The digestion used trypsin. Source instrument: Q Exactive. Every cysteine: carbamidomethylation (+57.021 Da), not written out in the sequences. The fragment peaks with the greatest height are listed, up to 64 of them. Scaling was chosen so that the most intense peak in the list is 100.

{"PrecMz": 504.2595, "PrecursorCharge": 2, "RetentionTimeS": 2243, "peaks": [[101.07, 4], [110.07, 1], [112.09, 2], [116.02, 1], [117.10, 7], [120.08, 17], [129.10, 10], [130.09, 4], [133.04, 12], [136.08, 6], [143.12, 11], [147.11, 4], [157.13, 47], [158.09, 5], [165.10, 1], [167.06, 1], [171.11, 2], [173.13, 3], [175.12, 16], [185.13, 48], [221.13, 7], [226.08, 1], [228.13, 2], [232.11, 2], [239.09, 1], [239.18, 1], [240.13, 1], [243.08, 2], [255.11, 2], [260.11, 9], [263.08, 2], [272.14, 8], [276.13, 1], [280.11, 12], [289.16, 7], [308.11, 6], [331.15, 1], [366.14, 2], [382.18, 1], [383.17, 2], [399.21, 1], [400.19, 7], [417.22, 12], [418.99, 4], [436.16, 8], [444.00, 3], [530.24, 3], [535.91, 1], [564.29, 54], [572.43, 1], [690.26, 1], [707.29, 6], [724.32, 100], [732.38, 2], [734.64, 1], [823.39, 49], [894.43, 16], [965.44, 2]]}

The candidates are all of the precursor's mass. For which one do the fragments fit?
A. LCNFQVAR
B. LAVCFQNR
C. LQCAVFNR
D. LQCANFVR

Answer B: LAVCFQNR. Matched ions (b and y): 2 for A, 8 for B, 3 for C and 2 for D.

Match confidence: 99%
Fragment matches:
imm(Q) 101.07
imm(R-NH3) 112.09
imm(F) 120.08
imm(C(cam)) 133.04
internal-AV-CO 143.12
a2 157.13
y1-NH3 158.09
internal-AV 171.11
y1 175.12
b2 185.13
internal-VC-CO 232.11
internal-VC 260.11
y2-NH3 272.14
internal-FQ 276.13
internal-CF-CO 280.11
y2 289.16
internal-CF 308.11
internal-AVC 331.15
y3-H2O 399.21
y3-NH3 400.19
y3 417.22
internal-CFQ 436.16
y4 564.29
y5-NH3 707.29
y5 724.32
y6 823.39
y7 894.43